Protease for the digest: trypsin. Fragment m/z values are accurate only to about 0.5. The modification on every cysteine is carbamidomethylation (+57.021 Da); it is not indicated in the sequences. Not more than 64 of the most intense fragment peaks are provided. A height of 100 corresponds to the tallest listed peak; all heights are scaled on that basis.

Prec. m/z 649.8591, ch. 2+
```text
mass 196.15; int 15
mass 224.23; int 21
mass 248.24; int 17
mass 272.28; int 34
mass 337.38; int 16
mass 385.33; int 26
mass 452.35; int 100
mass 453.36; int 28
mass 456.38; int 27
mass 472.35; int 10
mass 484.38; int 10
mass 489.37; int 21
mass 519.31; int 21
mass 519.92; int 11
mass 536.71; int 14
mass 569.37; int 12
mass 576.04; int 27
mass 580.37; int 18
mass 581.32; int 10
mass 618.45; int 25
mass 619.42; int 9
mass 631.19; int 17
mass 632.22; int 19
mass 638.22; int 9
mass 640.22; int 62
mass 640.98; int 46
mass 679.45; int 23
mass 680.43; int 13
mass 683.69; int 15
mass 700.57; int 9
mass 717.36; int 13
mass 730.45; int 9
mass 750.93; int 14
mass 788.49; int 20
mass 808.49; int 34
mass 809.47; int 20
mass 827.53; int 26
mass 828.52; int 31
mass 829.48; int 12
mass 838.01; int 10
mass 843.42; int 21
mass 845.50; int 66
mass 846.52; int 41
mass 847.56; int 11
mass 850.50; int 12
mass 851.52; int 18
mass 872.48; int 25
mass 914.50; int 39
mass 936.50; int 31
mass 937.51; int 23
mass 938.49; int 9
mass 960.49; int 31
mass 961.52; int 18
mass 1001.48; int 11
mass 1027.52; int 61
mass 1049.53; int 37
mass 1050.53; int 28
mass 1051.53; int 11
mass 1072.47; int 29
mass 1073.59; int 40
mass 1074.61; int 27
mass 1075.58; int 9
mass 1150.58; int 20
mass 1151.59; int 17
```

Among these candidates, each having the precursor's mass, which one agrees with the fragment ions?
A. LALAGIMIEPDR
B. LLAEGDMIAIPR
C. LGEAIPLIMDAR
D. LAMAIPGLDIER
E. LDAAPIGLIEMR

B
Count of matched b and y ions: 1 for A, 14 for B, 3 for C, 1 for D and 2 for E.

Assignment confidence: 99%
Peaks accounted for:
y2: 272.28
y3: 385.33
y4: 456.38
y5: 569.37
y6: 700.57
y8: 872.48
y9: 1001.48
y10: 1072.47
b5: 484.38
b7: 730.45
b8: 843.42
b9: 914.50
b10: 1027.52